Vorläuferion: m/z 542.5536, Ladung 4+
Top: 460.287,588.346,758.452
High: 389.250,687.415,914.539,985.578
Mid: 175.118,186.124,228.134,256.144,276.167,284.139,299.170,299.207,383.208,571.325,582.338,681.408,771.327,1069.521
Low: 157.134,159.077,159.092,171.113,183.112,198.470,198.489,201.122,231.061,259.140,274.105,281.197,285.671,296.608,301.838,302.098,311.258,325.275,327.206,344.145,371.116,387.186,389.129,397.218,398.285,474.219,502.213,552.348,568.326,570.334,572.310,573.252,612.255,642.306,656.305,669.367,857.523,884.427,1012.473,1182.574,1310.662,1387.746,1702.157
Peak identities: 588.35 y5, 460.29 y4, 758.45 y7, 687.42 y6, 914.54 y9, 389.25 y3, 985.58 y10, 284.14 internal PW, 582.34 b5, 228.13 internal VQ, 276.17 y2, 1069.52 b10, 186.12 b2, 571.33 y5-NH3, 175.12 y1, 681.41 b6, 299.17 internal AVQ, 383.21 internal PWV, 299.21 b3, 256.14 internal PW-CO, 389.13 internal SADD, 1310.66 b13, 302.10 internal ADD, 159.08 internal SA, 159.09 immonium W, 171.11 internal VA, 570.33 y5-H2O, 285.67 y5-H2O(2+), 857.52 y8, 281.20 b3-H2O, 259.14 y2-NH3, 231.06 internal DD, 656.31 internal PWVSAD, 344.15 internal DDI, 274.11 internal SAD
Call: GKIPWVSADDIAGVAVQALTR
Probability: 0.99
Runners-up: none in contention
Mods: none | Chemical formula: C97H159N27O29 | Mass error: +2.6 ppm | Matched intensity: 88% | Precursor neutral mass: 2166.185 Da | Order not fixed by the main ion series: G1-K2, P4-W5, S7-D10

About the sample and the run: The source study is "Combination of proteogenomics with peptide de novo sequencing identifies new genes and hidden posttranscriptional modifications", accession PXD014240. The sample under study is from Sordaria macrospora. Conditions of this sample: strain: R19027 (wild type); genotype: wild type; genome: PRJNA391581; material: mycelium; time: 7 days; medium: BMM liquid medium; method: trypsin digestion, pH 8. Proteins were proteolysed with trypsin.